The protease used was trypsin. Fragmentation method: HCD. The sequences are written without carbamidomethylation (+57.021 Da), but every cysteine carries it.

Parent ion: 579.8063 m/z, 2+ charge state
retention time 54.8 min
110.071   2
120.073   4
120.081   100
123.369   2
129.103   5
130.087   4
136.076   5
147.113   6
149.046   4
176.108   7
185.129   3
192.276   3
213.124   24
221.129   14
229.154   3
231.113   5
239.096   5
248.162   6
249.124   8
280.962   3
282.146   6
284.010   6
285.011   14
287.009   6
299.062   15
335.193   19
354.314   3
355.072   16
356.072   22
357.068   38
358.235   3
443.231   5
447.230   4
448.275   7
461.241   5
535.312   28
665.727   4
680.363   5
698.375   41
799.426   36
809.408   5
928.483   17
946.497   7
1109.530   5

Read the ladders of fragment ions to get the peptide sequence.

Precursor m/z 579.8063, charge 2+, neutral mass 1157.598 Da.

Here is the y series, read from the C-terminus and starting from water plus a proton (19.018):
y1 147.113: +128.095 = K
y2 248.162: +101.049 = T
y3 335.193: +87.031 = S
y4 448.275: +113.082 = L/I
y5 535.312: +87.037 = S
y6 698.375: +163.063 = Y
y7 799.426: +101.051 = T
y8 946.497: +147.071 = F
MH+ minus the last y ion: 212.11 = a gap of unknown composition

b series, read from the N-terminus, starting from a proton (1.007):
b? 213.124: +212.117 = a gap of unknown composition
b? 461.241: +248.117 = a gap (could be F + T, in either order)

So far the sequence reads [212.117 Da]FTYSLSTK, with masses in place of the unread parts. Each L may be isoleucine.

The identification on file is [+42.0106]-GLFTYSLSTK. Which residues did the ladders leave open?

[+42.0106]-GL weighs 212.116, for the gap of 212.117.
Whole peptide: calculated 1157.597 Da, measured 1157.598.

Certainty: 0.99
Fragment annotation: F immonium at 120.081; y1-H2O at 129.103; y1-NH3 at 130.087; Y immonium at 136.076; y1 at 147.113; a2 at 185.129; b2 at 213.124; internal FT-CO at 221.129; internal FT-H2O at 231.113; y2 at 248.162; internal FT at 249.124; y3 at 335.193; b4-H2O at 443.231; y4 at 448.275; b4 at 461.241; y5 at 535.312; y6-H2O at 680.363; y6 at 698.375; y7 at 799.426; y8-H2O at 928.483; y8 at 946.497